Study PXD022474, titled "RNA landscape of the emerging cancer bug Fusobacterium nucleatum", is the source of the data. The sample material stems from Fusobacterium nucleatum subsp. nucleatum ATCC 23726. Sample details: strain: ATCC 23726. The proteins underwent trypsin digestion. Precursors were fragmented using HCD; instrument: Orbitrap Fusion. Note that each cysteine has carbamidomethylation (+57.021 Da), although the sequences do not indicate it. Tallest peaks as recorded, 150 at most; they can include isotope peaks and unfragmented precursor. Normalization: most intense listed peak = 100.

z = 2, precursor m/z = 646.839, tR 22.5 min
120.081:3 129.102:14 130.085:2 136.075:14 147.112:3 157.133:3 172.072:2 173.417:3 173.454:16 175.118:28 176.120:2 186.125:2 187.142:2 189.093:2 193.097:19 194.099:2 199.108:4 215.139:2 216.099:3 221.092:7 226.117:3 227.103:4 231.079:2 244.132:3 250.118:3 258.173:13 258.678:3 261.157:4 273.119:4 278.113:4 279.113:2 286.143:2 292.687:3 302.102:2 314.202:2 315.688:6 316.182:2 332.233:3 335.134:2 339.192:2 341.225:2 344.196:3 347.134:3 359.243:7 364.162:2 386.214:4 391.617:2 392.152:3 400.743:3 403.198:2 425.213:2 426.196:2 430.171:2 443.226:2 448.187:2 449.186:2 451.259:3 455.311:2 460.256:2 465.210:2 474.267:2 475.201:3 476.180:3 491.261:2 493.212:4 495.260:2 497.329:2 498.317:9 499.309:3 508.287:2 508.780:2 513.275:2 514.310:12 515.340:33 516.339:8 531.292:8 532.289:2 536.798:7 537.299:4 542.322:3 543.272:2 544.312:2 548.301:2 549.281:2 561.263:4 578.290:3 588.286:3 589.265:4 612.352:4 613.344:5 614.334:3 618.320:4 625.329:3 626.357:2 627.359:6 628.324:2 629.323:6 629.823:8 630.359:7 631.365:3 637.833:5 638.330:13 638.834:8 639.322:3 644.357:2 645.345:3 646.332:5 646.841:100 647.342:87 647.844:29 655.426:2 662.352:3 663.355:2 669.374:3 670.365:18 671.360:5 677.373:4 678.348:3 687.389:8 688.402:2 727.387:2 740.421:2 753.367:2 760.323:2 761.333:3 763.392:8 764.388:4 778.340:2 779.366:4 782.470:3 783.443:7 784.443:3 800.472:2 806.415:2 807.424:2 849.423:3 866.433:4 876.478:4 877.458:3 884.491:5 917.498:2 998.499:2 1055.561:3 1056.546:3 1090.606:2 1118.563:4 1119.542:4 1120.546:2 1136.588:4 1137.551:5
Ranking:
#1 GYGNTLGN[+0.9840]ALRR, probability 99%
Modifications: deamidation on N8; Theoretical neutral mass: 1291.6633 Da; Cleavages seen: 9 of 11; Neutral mass: 1291.663 Da; Order not shown by the fragments: A9-R11
Explained peaks: 136.08 is Imm-Y, 172.07 is internal GN, 175.12 is y1, 176.12 is y1 isotope, 187.14 is internal TL-CO, 193.10 is a2, 194.10 is a2 isotope, 215.14 is internal TL, 216.10 is internal NT, 221.09 is b2, 250.12 is a3, 273.12 is internal GNT, 278.11 is b3, 335.13 is internal YGN, 344.20 is y6++, 364.16 is a4, 392.15 is b4, 400.74 is y7++, 451.26 is y8++, 465.21 is a5, 475.20 is b5-H2O, 476.18 is b5-NH3, 493.21 is b5, 497.33 is y4-H2O, 498.32 is y4-NH3, 508.29 is y9++, 515.34 is y4, 516.34 is y4 isotope, 536.80 is y10++, 537.30 is y10++ isotope, 588.29 is b6-H2O, 589.27 is b6-NH3, 613.34 is y5-NH3, 618.32 is y11++, 630.36 is y5, 631.37 is y5 isotope, 637.83 is parent-H2O++, 638.33 is parent-NH3++, 638.83 is parent-NH3++ isotope, 646.84 is parent++, 647.34 is parent++ isotope, 647.84 is parent++ 2nd isotope, 670.37 is y6-NH3, 687.39 is y6, 760.32 is b8-H2O, 778.34 is b8, 783.44 is y7-NH3, 784.44 is y7-NH3 isotope, 800.47 is y7, 884.49 is y8-NH3, 1055.56 is y10-NH3, 1118.56 is b11